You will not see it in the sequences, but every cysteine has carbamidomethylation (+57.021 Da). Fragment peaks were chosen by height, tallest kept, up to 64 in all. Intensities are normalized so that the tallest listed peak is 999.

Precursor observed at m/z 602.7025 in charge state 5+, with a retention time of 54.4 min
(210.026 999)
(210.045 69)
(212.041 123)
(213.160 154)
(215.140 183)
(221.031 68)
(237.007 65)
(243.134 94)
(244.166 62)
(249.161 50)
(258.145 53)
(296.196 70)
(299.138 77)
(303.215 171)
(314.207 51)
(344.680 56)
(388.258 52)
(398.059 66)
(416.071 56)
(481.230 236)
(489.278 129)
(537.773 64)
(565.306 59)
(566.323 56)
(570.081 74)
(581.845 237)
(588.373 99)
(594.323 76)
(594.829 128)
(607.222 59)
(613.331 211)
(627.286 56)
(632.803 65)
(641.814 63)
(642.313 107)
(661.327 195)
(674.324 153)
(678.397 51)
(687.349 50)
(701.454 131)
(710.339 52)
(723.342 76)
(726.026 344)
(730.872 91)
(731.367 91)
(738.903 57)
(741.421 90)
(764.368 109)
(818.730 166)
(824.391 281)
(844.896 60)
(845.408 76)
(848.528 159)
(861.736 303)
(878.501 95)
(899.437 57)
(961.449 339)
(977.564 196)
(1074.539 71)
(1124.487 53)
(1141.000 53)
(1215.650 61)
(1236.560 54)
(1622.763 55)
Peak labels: 726.026 = y18(3+) | 961.449 = y8 | 861.736 = y21(3+) | 824.391 = y7 | 481.230 = y8(2+) | 661.327 = y6 | 303.215 = y2 | 818.730 = y20(3+) | 213.160 = b2 | 674.324 = y11(2+) | 489.278 = y4 | 764.368 = y19(3+) | 731.367 = y12(2+) M+1 | 730.872 = y12(2+) | 594.323 = y10(2+) | 1074.539 = y9 | 296.196 = b3-H2O | 537.773 = y9(2+) | 899.437 = y22(3+) | 314.207 = b3
Ranking:
- IVTIEYDPNRNAYICLIHYGDGEKR	confident, 99%
PTMs: only the fixed ones
Formula: C133H205N37O41S
Calculated monoisotopic mass: 3008.4814 Da
Mass error: -1.8 ppm
Explained intensity: 40%

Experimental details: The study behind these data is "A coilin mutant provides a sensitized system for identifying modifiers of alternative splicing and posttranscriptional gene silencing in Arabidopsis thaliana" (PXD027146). Sample organism: Arabidopsis thaliana. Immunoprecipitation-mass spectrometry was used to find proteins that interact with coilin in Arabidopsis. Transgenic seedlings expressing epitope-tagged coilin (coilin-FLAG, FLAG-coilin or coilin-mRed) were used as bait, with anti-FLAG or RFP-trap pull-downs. Sample details: strain: Col-0; material: seedlings; time: 2 weeks old. Proteolysis was carried out with trypsin. Precursors were fragmented using HCD; instrument: Q Exactive.